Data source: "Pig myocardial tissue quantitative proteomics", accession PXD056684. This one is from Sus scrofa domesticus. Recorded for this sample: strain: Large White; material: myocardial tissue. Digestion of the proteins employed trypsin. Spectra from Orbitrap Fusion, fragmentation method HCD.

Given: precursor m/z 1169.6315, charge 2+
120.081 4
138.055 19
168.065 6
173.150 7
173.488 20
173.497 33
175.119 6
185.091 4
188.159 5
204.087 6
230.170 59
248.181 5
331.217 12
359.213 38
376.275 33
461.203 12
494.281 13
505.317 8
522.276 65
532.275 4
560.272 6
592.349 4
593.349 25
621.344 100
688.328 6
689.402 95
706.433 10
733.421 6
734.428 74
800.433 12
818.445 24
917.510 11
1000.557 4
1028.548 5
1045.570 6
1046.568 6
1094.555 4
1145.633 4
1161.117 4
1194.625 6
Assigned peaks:
| m/z | ion |
|---|---|
| 376.275 | y1 +K(tmt) |
| 505.317 | y2 +E |
| 592.349 | y3 +S |
| 689.402 | y4 +P |
| 818.445 | y5 +E |
| 917.510 | y6 +V |
| 1045.570 | y7 +Q |
| 359.213 | b1 +(tmt)-E |
| 522.276 | b2 +Y |
| 621.344 | b3 +V |
| 734.428 | b4 +L |
| 1194.625 | b8 |
| 800.433 | y5-H2O |
| 1028.548 | y7-NH3 |
| 331.217 | a1 |
| 494.281 | a2 |
| 593.349 | a3 |
| 706.433 | a4 |
| 1161.117 | precursor-NH3++ |
| 185.091 | internal PS |
| 461.203 | internal PSFE |
| 560.272 | internal PSFEV |
| 688.328 | internal PSFEVQ |
| 120.081 | immonium F |
| 230.170 | whole tag |
| 1046.568 | y7 isotope |
Top candidate: (tmt)-EYVLPSFEVQVEPSEK(tmt) (0.99)
Precursor mass error: -1.1 ppm | Bond coverage: 12 of 15